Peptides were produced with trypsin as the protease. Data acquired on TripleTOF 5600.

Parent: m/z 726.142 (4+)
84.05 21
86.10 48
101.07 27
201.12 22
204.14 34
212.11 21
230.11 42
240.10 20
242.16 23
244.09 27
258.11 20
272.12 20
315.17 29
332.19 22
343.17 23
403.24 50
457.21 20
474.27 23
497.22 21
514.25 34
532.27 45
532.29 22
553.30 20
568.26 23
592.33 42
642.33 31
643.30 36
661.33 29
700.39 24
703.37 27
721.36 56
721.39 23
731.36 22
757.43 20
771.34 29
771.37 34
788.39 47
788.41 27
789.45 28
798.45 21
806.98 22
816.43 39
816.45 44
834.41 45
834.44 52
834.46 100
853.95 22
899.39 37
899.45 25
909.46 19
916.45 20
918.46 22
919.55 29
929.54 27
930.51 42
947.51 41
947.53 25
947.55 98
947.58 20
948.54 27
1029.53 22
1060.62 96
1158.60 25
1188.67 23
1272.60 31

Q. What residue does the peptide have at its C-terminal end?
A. K, lysine.

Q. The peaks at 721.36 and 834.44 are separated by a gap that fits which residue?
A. The difference is 113.08, which corresponds to leucine or isoleucine (L/I), residue mass 113.08.

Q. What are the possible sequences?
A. EVLHNQLLLQTQLVDQLQQQEAQGK (confidence 0.99)

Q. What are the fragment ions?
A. {"204.14": "y2", "332.19": "y3", "403.24": "y4", "532.27": "y5", "788.39": "y7", "916.45": "y8", "1029.53": "y9", "1272.60": "y11", "721.36": "b6", "834.44": "b7", "947.53": "b8", "474.27": "b8^2+", "1060.62": "b9", "1188.67": "b10", "315.17": "y3-17", "514.25": "y5-18", "642.33": "y6-18", "643.30": "y6-17", "771.37": "y7-17", "816.43": "b7-18", "930.51": "b8-17", "700.39": "b12-18^2+", "757.43": "b13-17^2+", "201.12": "a2", "230.11": "int. QT", "244.09": "int. DQ", "258.11": "int. QE", "84.05": "E-18 immonium", "86.10": "L/I immonium"}

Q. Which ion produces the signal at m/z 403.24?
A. The m/z 403.24 peak is y4, meaning the last 4 residues (AQGK), charge 1+.

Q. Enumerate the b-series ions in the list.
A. b6, b7, b8, b9 and b10.

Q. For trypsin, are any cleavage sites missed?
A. Zero missed sites.

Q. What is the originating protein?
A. Golgin subfamily A member 2 (GOLGA2, Q08379), residues 634 to 658.